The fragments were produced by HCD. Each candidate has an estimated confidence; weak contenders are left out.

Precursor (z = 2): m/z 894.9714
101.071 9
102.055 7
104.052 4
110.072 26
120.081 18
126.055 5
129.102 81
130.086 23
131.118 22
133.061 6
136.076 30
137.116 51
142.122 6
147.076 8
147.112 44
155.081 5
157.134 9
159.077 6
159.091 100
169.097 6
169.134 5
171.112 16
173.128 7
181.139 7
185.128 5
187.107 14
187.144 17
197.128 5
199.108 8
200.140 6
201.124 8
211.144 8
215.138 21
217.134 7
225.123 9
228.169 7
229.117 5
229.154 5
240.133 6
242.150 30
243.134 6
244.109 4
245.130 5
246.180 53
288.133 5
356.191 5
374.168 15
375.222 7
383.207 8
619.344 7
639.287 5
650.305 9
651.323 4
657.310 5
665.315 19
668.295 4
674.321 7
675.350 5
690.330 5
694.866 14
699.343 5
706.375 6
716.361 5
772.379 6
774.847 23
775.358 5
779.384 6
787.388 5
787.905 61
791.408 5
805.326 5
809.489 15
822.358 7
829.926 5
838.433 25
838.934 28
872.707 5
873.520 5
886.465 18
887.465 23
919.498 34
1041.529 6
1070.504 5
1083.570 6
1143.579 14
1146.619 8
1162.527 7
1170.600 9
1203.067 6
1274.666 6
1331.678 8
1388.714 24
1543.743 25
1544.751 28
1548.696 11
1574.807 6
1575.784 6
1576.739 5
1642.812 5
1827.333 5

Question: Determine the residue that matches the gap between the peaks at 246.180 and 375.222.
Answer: Delta = 129.042; match: glutamate (E) (residue mass 129.043).

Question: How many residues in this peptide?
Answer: It has 16 residues.

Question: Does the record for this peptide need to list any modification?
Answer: No, none.

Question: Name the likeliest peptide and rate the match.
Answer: ITWGGQNIGRSPFEVK
Chance of being right: 99%

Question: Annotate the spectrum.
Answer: immonium Q (101.071), immonium E (102.055), immonium F (120.081), y1-H2O (129.102), y1-NH3 (130.086), y1 (147.112), immonium W (159.091), IG internal (171.112), a2 (187.144), b2-H2O (197.128), EV-CO internal (201.124), b2 (215.138), PF-CO internal (217.134), y2-H2O (228.169), EV internal (229.117), y2-NH3 (229.154), WG internal (244.109), PF internal (245.130), y2 (246.180), TW internal (288.133), QNI internal (356.191), PFE internal (374.168), y3 (375.222), b3-H2O (383.207), y5 (619.344), y13++ (694.866), b13-NH3++ (699.343), y6 (706.375), b14++ (772.379), y14-NH3++ (779.384), y14++ (787.905), y15++ (838.433), y15++ M+1 (838.934), precursor-NH3++ (886.465), y8 (919.498), b10 (1083.570), y10 (1146.619), b11 (1170.600), y13 (1388.714), y14 (1574.807)

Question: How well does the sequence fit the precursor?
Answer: -2.0 ppm, based on a calculated m/z of 894.9732.

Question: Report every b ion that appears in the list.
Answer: b2, b10, b11 and b14.

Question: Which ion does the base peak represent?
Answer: Ion: immonium W. m/z: 159.091. Corresponds to the immonium ion of tryptophan.

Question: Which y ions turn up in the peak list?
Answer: y1, y2, y3, y5, y6, y8, y10, y13, y14 and y15.